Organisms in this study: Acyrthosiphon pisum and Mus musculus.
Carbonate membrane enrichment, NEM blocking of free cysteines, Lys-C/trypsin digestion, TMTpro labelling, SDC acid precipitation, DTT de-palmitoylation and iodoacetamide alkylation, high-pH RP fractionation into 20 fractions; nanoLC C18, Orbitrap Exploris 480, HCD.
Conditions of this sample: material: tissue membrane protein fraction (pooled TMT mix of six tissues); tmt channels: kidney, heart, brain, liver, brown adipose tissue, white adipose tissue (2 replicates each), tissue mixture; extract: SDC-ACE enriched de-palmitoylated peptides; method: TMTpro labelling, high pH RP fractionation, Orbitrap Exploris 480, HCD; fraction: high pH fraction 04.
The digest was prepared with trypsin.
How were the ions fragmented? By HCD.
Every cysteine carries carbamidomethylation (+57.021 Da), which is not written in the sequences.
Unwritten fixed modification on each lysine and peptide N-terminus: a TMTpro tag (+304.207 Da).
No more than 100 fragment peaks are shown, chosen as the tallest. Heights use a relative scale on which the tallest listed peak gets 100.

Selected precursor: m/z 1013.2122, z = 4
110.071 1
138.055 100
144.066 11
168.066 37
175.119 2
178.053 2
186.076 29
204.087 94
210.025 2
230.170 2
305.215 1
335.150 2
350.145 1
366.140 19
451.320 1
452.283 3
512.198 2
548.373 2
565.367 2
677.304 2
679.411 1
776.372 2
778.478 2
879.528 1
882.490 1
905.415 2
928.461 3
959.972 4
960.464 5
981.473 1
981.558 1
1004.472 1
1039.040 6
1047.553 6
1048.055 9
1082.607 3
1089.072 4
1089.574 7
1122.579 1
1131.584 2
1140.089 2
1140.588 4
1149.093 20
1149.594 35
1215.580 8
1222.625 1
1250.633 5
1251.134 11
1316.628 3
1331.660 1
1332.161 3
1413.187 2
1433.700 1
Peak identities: HexNAc fragment oxonium 138.055, HexNAc fragment oxonium 144.066, HexNAc-2H2O oxonium 168.066, y1 175.119, HexNAc-H2O oxonium 186.076, HexNAc oxonium 204.087, tag ion 305.215, y2 335.150, HexHexNAc oxonium 366.140, b1 452.283, HexHexNAcFuc oxonium 512.198, b2 565.367, y5 677.304, b3 679.411, y6 776.372, b4 778.478, b5 879.528, y7 905.415, Y0²⁺ 1047.553, Y0²⁺+i 1048.055, Y1²⁺ 1149.093, Y1²⁺+i 1149.594, y10 1215.580, Y2²⁺ 1250.633, Y2²⁺+i 1251.134, y11 1316.628, Y3²⁺ 1331.660, Y3²⁺+i 1332.161
Candidate peptides:
#1 FLNVTPNVEVNVECR, glycosylated (about 1956 Da of glycan, composition uncertain), high
Measured neutral mass: 4048.820 Da